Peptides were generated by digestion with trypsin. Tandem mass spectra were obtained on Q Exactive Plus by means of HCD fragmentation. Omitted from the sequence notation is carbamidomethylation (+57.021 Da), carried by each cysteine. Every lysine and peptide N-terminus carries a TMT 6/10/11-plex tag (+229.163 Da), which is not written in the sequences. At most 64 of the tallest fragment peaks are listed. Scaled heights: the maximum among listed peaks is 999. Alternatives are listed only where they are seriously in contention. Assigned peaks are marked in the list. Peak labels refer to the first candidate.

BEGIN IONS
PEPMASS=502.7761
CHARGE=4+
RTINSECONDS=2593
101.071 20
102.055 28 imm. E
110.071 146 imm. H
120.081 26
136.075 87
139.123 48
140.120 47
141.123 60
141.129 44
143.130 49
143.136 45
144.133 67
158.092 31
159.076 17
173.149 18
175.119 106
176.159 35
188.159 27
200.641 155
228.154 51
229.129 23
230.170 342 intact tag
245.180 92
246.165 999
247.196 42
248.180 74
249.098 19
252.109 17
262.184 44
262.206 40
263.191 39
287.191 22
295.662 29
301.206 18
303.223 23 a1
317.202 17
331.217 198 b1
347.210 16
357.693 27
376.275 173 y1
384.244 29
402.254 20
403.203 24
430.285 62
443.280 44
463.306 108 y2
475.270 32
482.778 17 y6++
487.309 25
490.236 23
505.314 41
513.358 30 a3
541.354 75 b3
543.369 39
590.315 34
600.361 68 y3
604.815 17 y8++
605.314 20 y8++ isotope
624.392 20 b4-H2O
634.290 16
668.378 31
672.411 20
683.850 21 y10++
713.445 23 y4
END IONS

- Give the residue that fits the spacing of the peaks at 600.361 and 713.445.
  Between the peaks lies a gap of 113.084, matching leucine or isoleucine (L/I), for which the residue mass is 113.084.

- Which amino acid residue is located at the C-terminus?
  K, lysine.

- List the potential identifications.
  TPLTSADEHNIHSK (99%)

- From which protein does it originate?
  Centrosomal protein of 170 kDa (Cep170, Q6A065), residues 1044 to 1057.